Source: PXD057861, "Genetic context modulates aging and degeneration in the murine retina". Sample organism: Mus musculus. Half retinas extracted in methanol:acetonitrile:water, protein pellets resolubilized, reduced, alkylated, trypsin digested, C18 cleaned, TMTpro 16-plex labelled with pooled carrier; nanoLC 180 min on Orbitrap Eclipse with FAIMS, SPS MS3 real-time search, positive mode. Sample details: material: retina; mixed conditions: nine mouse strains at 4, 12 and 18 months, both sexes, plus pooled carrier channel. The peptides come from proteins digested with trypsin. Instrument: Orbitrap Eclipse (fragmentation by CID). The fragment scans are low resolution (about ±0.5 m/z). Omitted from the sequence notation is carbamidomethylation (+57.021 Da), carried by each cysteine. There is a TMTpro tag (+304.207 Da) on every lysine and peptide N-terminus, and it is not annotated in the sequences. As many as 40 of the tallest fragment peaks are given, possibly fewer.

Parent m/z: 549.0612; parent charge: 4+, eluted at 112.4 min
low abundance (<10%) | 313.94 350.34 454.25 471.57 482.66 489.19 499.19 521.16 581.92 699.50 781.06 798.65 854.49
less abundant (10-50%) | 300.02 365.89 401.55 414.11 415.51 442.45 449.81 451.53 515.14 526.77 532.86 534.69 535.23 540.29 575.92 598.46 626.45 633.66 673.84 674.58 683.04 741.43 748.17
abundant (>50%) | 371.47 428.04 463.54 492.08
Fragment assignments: 451.53 = y1; 598.46 = y2; 300.02 = y2++; 699.50 = y3; 350.34 = y3++; 683.04 = y8++; 781.06 = y10++; 633.66 = b3; 489.19 = b6++; 748.17 = b10++; 798.65 = b11++
Candidate: TLNPVFNEQFTFK
Confidence: fairly high, 90%
Mods: only the fixed ones | Molecular formula: C91[13C]14H159N19[15N]4O27 | Precursor error: +1.4 ppm | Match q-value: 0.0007 | Source protein: Synaptotagmin-1 (Syt1, P46096) | Observed mass: 2192.216 Da